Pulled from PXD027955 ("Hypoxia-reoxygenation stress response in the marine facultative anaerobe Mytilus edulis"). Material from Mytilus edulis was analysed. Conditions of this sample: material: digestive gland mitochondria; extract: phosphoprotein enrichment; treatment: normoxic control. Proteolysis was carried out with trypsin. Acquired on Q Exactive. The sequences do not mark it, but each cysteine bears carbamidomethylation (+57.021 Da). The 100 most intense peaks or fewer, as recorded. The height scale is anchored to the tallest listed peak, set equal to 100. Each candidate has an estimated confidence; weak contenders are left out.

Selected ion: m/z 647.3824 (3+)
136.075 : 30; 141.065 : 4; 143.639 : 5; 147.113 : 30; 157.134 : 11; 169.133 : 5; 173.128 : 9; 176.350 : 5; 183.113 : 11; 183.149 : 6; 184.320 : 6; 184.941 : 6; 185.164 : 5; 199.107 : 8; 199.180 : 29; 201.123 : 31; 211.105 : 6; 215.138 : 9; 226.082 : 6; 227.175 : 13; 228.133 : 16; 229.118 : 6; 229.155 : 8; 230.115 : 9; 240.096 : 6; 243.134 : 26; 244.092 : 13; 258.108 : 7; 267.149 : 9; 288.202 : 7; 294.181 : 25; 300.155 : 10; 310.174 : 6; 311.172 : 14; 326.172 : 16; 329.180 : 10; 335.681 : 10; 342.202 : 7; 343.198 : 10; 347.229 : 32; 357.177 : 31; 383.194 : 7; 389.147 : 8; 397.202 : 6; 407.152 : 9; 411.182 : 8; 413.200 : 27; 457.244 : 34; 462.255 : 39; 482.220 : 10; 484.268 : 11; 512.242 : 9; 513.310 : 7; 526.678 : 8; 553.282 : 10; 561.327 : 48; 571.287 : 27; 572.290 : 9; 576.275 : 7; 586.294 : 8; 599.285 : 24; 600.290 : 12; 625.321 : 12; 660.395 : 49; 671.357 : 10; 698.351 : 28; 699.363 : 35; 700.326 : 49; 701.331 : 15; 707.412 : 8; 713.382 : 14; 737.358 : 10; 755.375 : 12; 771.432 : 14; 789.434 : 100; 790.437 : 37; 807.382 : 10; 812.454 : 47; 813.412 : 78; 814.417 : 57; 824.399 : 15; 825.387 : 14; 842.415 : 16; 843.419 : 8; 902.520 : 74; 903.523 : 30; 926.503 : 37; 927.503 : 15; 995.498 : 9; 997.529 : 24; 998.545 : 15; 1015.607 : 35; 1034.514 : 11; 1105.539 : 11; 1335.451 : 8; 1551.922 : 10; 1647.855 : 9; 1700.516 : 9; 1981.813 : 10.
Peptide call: VTQLADALLLLEVVDSIK
Probability: 0.99
Molecular formula: C88H154N20O28
Precursor error: +0.6 ppm
Cleavages seen: 13 of 17
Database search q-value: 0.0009
Protein's organism: Mytilus edulis
Observed mass: 1939.125 Da
Order taken from the database: V1-T2, L4-A5, D6-A7, S16-I17
What each peak is:
  147.113 y1
  173.128 a2
  183.113 b2-H2O
  201.123 b2
  258.108 int. ADA
  300.155 int. LAD
  311.172 b3-H2O
  329.180 b3
  342.202 int. LEV
  343.198 int. TQL
  347.229 y3
  462.255 y4
  513.310 b5
  561.327 y5
  660.395 y6
  699.363 b7
  771.432 y7-H2O
  789.434 y7
  790.437 y7 isotope
  812.454 b8
  902.520 y8
  903.523 y8 isotope
  1015.607 y9